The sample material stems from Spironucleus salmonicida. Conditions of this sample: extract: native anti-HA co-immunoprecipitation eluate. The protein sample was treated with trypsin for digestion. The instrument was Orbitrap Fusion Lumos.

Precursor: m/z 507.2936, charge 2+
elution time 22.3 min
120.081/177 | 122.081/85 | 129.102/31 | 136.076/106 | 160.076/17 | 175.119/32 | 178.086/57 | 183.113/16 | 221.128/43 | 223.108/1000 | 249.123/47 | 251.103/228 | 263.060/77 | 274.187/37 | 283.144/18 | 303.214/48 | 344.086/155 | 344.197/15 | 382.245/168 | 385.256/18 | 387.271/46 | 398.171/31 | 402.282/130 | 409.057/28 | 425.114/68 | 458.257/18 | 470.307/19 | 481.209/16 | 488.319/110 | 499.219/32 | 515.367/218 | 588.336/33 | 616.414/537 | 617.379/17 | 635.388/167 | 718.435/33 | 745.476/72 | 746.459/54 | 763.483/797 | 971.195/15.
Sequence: SYFTIVRK
Confidence: confident
Formula: C48H76N12O12
Precursor error: +2.1 ppm
Intensity explained: 78%
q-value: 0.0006
Protein match: Dynamin (SS50377_14011, V6LP58)
Protein positions: 648-655
Neutral mass: 1012.573 Da
Peak annotations: [(120.081, "imm F"), (129.102, "y1-H2O"), (136.076, "imm Y"), (221.128, "internal-FT-CO"), (223.108, "a2"), (249.123, "internal-FT"), (251.103, "b2"), (303.214, "y2"), (382.245, "y6^2+"), (385.256, "y3-NH3"), (398.171, "b3"), (402.282, "y3"), (470.307, "internal-TIVR"), (481.209, "b4-H2O"), (499.219, "b4"), (515.367, "y4"), (616.414, "y5"), (745.476, "y6-H2O"), (746.459, "y6-NH3"), (763.483, "y6")]